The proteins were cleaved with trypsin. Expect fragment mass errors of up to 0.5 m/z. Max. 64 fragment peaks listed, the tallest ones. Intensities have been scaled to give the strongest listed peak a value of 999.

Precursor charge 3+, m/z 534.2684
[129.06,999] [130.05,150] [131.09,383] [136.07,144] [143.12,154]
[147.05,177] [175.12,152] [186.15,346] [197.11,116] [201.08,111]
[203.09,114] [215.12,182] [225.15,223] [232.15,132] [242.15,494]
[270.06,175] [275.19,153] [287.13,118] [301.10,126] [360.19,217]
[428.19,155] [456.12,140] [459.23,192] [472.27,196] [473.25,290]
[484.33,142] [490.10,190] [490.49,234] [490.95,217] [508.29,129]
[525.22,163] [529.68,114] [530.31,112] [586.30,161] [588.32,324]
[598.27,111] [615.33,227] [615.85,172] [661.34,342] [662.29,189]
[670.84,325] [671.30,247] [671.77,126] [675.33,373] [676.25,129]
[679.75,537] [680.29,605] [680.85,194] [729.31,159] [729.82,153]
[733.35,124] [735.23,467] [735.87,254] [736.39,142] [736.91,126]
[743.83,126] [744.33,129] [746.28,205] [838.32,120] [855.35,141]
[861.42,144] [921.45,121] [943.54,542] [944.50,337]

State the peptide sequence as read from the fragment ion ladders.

For the precursor at m/z 534.2684 in charge state 3+, the neutral mass is 1599.783 Da.

y-ion series, C-terminus onward, starting at 19.018 (water plus a proton):
y1 175.12: +156.10 = R
y2 232.15: +57.03 = G
y3 360.19: +128.04 = K/Q
y4 473.25: +113.06 = L/I
y5 588.32: +115.07 = D
y6 675.33: +87.01 = S
y7 746.28: +70.95 = A
y8 861.42: +115.14 = D
Step from the last y ion to MH+: 739.37 = residues left unassigned

The b ladder begins at 1.007 (a proton) and is read from the N-terminus:
b2 242.15: +241.14 = a gap that may be K/Q + L/I (this step gives no order)
b4 472.27: +230.12 = a gap that may be D + D, or E + T, or M + V (this step gives no order)
b5 586.30: +114.03 = N
b ion 855.35: +269.05 = a gap that may be L/I + R (this step gives no order)

Given the precursor mass, the b ion at 586.30 and the y ion at 861.42 break bonds that are 154.08 apart: a gap that may be G + P (this step gives no order)

What the steps support is <241.14><230.12>N<154.08>DASDL(K/Q)GR; they leave the rest open. Mass does not tell L from I, so L stands for either.

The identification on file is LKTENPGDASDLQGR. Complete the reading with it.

- LK: calculated 241.179, observed 241.14
- TE: calculated 230.090, observed 230.12
- PG: calculated 154.074, observed 154.08
Peptide mass: 1599.785 Da (calculated).

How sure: high
Ions assigned: 175.12: y1; 215.12: y2-NH3; 225.15: b2-NH3; 232.15: y2; 242.15: b2; 360.19: y3; 428.19: b8++; 472.27: b4; 473.25: y4; 508.29: y10++; 586.30: b5; 588.32: y5; 675.33: y6; 676.25: y6 isotope; 680.29: y13++; 729.31: y7-NH3; 744.33: y14++; 746.28: y7; 855.35: b8; 861.42: y8